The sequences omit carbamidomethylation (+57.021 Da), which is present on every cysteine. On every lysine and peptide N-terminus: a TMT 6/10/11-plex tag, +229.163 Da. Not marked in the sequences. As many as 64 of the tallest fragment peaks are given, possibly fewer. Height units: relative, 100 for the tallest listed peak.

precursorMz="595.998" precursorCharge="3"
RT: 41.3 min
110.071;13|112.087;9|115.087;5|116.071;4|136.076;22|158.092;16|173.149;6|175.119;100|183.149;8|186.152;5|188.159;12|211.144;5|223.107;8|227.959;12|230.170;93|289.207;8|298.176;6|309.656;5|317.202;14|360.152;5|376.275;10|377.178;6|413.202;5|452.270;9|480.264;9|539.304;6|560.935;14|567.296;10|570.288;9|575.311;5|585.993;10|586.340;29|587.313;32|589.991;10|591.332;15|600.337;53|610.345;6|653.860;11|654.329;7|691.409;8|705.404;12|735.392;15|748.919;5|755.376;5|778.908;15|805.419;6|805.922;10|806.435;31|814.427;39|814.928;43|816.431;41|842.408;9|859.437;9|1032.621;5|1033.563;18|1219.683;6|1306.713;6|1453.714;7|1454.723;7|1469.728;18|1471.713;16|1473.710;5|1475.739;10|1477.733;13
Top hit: SYSSTSKPLSDR, probability 99%
Intensity explained: 58% | Observed mass: 1784.972 Da | Stretches of unproven order: P8-L9
Marked peaks:
- imm. R-NH3, 112.087
- imm. Y, 136.076
- y1-NH3, 158.092
- y1, 175.119
- int PL-CO, 183.149
- int PL, 211.144
- intact tag, 230.170
- a1, 289.207
- int PLS, 298.176
- b1, 317.202
- y3-NH3, 360.152
- y3, 377.178
- int PLSD, 413.202
- a2, 452.270
- b2, 480.264
- a3, 539.304
- b3, 567.296
- y5-NH3, 570.288
- y5, 587.313
- prec-H2O+++, 589.991
- b7-H2O++, 591.332
- b7++, 600.337
- y9++, 610.345
- y10++, 653.860
- b4, 654.329
- b9++, 705.404
- y11++, 735.392
- b10++, 748.919
- b5, 755.376
- b11++, 806.435
- b6, 842.408
- y9, 1219.683
- y10, 1306.713

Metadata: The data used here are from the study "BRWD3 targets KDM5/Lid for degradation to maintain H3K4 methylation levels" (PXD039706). The sample originates from Drosophila melanogaster. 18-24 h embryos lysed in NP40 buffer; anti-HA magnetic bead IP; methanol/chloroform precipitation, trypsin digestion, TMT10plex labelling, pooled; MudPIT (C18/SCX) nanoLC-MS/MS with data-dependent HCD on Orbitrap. For digestion, trypsin was used. Instrument: Orbitrap Fusion; fragmentation: HCD.